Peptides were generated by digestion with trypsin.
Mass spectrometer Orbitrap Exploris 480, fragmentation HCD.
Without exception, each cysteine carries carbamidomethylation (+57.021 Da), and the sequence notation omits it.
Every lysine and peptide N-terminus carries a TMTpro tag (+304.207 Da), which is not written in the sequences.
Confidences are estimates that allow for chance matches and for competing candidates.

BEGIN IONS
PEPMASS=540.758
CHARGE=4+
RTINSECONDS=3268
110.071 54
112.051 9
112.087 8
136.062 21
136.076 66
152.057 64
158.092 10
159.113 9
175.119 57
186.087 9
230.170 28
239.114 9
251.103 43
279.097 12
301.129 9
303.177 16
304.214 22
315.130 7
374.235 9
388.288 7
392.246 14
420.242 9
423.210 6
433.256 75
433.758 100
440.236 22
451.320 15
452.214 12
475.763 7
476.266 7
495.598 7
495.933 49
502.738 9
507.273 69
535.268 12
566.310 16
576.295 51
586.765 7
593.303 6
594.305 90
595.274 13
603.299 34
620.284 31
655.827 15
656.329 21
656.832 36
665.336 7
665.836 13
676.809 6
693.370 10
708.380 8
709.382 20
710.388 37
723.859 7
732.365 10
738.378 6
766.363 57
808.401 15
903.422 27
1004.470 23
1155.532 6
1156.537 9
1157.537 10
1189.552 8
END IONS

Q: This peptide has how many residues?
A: Its length is 15 residues.

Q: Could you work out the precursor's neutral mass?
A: 2159.003 Da, i.e. (m/z − 1.00728) × 4.

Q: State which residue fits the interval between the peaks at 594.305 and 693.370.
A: The separation is 99.065, consistent with valine (V) at residue mass 99.068.

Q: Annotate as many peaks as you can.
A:
594.305 b3
507.273 b2
136.076 imm. Y
766.363 y5
175.119 y1
110.071 imm. H
576.295 b3-18
251.103 int(DY-28)
603.299 y4
903.422 y6
1004.470 y7
440.236 y3
303.177 y2
566.310 a3
808.401 b5
392.246 b1
595.274 y9^2
279.097 int(DY)
452.214 y6^2
1157.537 b8 isotope
693.370 b4
158.092 y1-17
186.087 int(GQ)
239.114 int(TH)
301.129 int(HY)
502.738 y7^2
1156.537 b8
112.087 imm. R-17
1189.552 y9
586.765 y9-17^2
676.809 y10^2
423.210 y3-17

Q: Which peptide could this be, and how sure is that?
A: SDSVDYGQTHYYHQR (0.99)